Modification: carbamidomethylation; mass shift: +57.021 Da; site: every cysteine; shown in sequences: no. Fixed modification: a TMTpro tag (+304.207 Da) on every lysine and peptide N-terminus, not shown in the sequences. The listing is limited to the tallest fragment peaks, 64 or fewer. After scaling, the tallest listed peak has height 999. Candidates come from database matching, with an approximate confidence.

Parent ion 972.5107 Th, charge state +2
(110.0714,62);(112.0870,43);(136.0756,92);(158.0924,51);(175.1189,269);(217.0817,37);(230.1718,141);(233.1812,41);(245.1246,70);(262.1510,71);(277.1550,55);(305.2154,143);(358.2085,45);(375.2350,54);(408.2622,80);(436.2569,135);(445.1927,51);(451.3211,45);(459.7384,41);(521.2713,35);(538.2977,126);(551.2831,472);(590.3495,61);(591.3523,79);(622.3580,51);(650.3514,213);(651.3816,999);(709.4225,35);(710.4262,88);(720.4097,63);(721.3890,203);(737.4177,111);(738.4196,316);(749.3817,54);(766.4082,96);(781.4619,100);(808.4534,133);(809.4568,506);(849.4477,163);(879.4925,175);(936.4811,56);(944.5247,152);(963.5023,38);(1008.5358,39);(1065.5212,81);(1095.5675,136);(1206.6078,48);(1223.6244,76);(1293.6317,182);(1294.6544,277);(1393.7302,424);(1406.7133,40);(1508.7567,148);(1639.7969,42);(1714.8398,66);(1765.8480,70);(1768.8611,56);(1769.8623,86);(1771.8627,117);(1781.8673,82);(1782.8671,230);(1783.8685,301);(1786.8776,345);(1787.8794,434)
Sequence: MDVAQSELDIYLSR
Estimated probability: 99%
PTMs: only the fixed ones | Error: +3.8 ppm | Share of listed intensity explained: 58% | Protein match: Structural maintenance of chromosomes protein 4 (SMC4, Q9NTJ3) | Protein's organism: Homo sapiens | Measured neutral mass: 1943.007 Da | Residues whose order the peaks leave open: none
Ions assigned: 112.0870 = R-NH3 immonium | 136.0756 = Y immonium | 158.0924 = y1-NH3 | 175.1189 = y1 | 217.0817 = internal SE | 245.1246 = y2-NH3 | 262.1510 = y2 | 277.1550 = internal IY | 305.2154 = whole tag | 358.2085 = y3-NH3 | 375.2350 = y3 | 408.2622 = a1 | 436.2569 = b1 | 445.1927 = internal SELD | 521.2713 = y4-NH3 | 538.2977 = y4 | 551.2831 = b2 | 622.3580 = a3 | 650.3514 = b3 | 651.3816 = y5 | 721.3890 = b4 | 749.3817 = y6-NH3 | 766.4082 = y6 | 849.4477 = b5 | 879.4925 = y7 | 936.4811 = b6 | 963.5023 = p-H2O^2 | 1008.5358 = y8 | 1065.5212 = b7 | 1095.5675 = y9 | 1206.6078 = y10-NH3 | 1223.6244 = y10 | 1293.6317 = b9 | 1294.6544 = y11 | 1393.7302 = y12 | 1406.7133 = b10 | 1508.7567 = y13

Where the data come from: The sample material stems from Homo sapiens. Conditions of this sample: material: cells. Proteins were cut into peptides with trypsin. Fragment ions were generated by HCD.